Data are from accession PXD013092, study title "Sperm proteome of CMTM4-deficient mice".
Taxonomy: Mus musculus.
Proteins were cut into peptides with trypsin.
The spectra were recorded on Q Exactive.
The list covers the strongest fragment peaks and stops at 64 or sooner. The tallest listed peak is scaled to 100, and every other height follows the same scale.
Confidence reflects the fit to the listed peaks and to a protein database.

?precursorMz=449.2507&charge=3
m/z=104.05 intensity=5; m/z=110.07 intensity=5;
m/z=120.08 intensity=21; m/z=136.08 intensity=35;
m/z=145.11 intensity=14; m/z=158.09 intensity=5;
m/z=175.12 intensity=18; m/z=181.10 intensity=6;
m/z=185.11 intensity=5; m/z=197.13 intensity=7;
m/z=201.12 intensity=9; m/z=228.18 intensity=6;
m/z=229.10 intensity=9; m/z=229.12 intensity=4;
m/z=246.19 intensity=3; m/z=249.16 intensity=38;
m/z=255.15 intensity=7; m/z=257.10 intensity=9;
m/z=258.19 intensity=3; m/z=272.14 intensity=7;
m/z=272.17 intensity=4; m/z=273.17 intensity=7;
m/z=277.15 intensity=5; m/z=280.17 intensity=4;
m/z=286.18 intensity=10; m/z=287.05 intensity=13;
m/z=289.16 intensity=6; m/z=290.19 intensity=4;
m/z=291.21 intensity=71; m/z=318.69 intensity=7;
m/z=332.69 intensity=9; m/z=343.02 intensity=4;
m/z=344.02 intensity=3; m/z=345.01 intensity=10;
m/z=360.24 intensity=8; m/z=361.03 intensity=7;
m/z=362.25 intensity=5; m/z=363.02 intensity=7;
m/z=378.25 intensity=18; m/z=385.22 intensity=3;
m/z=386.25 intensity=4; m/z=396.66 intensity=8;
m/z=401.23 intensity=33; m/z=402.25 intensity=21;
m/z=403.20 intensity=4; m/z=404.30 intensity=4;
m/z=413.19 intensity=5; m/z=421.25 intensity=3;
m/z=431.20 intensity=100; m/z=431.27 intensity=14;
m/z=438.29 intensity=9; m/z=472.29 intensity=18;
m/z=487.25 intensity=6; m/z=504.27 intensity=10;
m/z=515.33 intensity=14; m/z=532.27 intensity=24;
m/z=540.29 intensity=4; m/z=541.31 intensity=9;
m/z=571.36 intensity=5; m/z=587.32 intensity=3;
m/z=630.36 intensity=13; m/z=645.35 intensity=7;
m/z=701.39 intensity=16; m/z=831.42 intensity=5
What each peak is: 175.12: y1 | 289.16: y2 | 402.25: y3 | 515.33: y4 | 630.36: y5 | 701.39: y6 | 273.17: b1 | 401.23: b2 | 532.27: b3 | 645.35: b4 | 831.42: b6 | 158.09: y1-NH3 | 272.14: y2-NH3 | 385.22: y3-NH3 | 504.27: a3 | 431.20: MLAD internal | 104.05: immonium M | 145.11: whole tag
Peptide: (itraq4)-QQMLADILNR
ID confidence: 99%
PTMs: an iTRAQ 4-plex tag on the N-terminus
Elemental formula: C54[13C]3H100N17[15N]O17S
Calculated monoisotopic mass: 1344.7306 Da
Cleavages seen: 9 of 9
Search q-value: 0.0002
From protein: IQ and AAA domain-containing protein 1-like (Iqca1l, A6H690)
Protein positions: 136-145
Organism: Mus musculus
Measured neutral mass: 1344.730 Da
Order not fixed by the main ion series: none